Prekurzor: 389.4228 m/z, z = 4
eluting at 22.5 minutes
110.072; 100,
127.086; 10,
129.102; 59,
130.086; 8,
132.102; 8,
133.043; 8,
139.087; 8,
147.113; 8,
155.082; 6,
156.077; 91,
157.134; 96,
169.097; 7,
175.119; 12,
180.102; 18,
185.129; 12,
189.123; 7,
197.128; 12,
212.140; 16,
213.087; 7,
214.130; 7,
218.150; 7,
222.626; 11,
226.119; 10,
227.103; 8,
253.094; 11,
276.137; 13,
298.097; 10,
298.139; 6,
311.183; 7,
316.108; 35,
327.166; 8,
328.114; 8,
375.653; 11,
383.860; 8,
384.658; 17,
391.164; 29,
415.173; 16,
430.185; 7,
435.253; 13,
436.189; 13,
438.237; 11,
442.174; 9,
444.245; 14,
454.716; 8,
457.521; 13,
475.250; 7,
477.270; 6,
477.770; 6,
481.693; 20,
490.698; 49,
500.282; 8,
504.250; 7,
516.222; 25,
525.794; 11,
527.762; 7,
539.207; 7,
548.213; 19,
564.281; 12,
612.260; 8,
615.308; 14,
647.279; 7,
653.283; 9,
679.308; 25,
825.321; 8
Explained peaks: {"110.072": "Imm-H", "157.134": "a2+", "156.077": "y1+", "490.698": "y8++", "316.108": "y2+", "391.164": "internal M(ox)KD", "516.222": "y4+", "481.693": "y8-H2O++", "548.213": "y9++", "384.658": "y6++", "415.173": "y3+", "457.521": "y11+++", "276.137": "internal M(ox)K", "185.129": "b2+", "375.653": "y6-H2O++", "253.094": "internal DH", "298.097": "y2-H2O+", "442.174": "y7++", "653.283": "y5+", "612.260": "y10++", "328.114": "internal DPD", "133.043": "Imm-C(cam)", "213.087": "internal DP", "539.207": "y9-H2O++", "504.250": "internal IM(ox)KD"}
Match: AIM(ox)KDPDDHTVC(cam)H
Estimated confidence: 0.99
Molecular formula: C63H99N19O23S2
Calculated monoisotopic mass: 1553.6603 Da
Mass error: +1.2 ppm
Source protein: NADH-cytochrome b5 reductase 3 (CYB5R3, P00387)
Residues: 193-205
Species: Homo sapiens
Order taken from the database: A1-I2

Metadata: The origin of the sample is Homo sapiens. Conditions of this sample: material: lung tissue; clinical group: lung adenocarcinoma tumor; method: nanoLC-MS/MS, Q Exactive Plus, data-dependent, label-free. Fragmentation technique: HCD.